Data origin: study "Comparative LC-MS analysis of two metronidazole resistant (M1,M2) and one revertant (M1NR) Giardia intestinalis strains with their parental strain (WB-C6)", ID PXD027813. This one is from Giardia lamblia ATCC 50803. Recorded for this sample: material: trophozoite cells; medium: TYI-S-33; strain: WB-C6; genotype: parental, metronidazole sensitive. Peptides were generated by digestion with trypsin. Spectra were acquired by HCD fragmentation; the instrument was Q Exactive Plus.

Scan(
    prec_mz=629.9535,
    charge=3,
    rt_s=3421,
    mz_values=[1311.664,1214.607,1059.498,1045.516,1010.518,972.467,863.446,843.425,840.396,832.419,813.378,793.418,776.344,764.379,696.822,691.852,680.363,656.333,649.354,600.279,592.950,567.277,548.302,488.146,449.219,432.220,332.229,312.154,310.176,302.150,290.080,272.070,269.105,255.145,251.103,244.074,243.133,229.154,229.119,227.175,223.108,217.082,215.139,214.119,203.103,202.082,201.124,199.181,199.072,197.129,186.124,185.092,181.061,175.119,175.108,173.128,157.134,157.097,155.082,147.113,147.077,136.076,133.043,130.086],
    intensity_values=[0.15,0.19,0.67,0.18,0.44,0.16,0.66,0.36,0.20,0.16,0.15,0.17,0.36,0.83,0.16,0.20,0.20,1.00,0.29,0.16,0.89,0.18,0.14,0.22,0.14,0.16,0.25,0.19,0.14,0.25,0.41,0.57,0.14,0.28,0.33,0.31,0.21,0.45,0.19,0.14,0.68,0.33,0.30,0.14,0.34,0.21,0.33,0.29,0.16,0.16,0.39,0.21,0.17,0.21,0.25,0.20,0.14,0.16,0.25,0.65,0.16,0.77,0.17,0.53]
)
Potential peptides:
  EC[+57.0215]TDAPGFFVDTTDGKK | secure, 99%
Monoisotopic mass: 1886.8356 Da
Precursor mass error: +1.6 ppm
Bonds covered: 11 of 16
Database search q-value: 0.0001
Taxon: Giardia intestinalis
Precursor neutral mass: 1886.839 Da
Annotated peaks: 130.09 = y1-NH3, 133.04 = imm(C(cam)), 147.11 = y1, 272.07 = b2-H2O, 290.08 = b2, 302.15 = int PGF, 332.23 = y3, 449.22 = int PGFF, 488.15 = b4-H2O, 548.30 = y5, 649.35 = y6, 656.33 = y12++, 691.85 = y13++, 764.38 = y7, 863.45 = y8, 1010.52 = y9, 1214.61 = y11, 1311.66 = y12